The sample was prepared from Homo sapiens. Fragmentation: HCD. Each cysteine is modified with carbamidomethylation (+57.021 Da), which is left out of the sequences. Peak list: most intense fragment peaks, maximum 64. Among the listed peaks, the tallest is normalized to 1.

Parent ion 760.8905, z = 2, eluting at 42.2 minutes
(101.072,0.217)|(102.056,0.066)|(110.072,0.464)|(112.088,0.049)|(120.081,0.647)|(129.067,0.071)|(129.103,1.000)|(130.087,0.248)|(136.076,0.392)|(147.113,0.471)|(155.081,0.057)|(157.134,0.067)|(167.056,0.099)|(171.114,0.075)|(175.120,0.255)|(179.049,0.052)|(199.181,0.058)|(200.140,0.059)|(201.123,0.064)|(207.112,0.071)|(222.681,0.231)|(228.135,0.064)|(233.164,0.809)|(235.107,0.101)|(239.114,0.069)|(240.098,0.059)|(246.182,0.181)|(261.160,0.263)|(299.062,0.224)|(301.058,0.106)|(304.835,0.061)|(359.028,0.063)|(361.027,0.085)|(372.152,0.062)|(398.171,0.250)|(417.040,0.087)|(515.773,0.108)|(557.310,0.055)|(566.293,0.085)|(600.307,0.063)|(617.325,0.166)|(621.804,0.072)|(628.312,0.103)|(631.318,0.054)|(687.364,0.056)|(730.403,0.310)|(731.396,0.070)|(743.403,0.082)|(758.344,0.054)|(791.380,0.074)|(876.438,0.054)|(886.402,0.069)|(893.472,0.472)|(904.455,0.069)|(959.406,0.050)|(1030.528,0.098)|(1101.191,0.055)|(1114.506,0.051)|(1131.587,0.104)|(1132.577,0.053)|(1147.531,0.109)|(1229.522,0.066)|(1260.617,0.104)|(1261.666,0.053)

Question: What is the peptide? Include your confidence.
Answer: FIETHYLNEQVK (confidence 0.99)

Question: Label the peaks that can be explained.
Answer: 101.072 [imm. Q], 102.056 [imm. E], 110.072 [imm. H], 120.081 [imm. F], 129.103 [y1-H2O], 130.087 [y1-NH3], 136.076 [imm. Y], 147.113 [y1], 200.140 [int(LN-CO)], 228.135 [int(LN)], 233.164 [a2], 239.114 [int(TH)], 246.182 [y2], 261.160 [b2], 372.152 [int(NEQ)], 515.773 [y8²⁺], 566.293 [y9²⁺], 600.307 [y5-NH3], 617.325 [y5], 621.804 [y10-H2O²⁺], 628.312 [b5], 687.364 [y11²⁺], 730.403 [y6], 791.380 [b6], 876.438 [y7-NH3], 893.472 [y7], 904.455 [b7], 1030.528 [y8], 1131.587 [y9], 1147.531 [b9], 1260.617 [y10]

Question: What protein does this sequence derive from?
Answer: Ferritin heavy chain (FTH1, P02794), residues 133 to 144.